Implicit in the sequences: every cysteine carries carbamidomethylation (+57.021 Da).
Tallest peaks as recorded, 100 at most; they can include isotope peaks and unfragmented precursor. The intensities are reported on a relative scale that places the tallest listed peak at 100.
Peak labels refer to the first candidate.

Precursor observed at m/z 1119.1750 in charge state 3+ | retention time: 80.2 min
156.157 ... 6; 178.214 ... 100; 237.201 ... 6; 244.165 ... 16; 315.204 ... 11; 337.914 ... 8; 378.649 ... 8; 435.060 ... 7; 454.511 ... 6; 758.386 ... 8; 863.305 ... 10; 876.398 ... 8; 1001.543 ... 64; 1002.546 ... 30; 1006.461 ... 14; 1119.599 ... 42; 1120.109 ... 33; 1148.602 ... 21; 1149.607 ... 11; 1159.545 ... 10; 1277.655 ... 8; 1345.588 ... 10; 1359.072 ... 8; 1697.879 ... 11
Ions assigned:
- 244.165: y2
- 315.204: y3
- 1001.543: y10
- 1148.602: y11
- 1277.655: y12
- 1345.588: b12
- 1002.546: y10+i
- 1149.607: y11+i
Leading candidate: DAPWTASSSEK[GG]APDMSSSEEFPSFGAQVAPK, probability 60%
Measured neutral mass: 3354.503 Da

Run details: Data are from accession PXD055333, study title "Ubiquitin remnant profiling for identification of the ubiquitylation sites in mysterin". The sample derives from Homo sapiens. Sample conditions: strain: HEK293T; material: cells; genotype: mysterin RING finger mutant (H4014N) overexpression; extract: K-ε-GG ubiquitin remnant peptide enrichment. Protease: trypsin. The peptide ions were fragmented by HCD; the mass spectrometer was Orbitrap Fusion Lumos.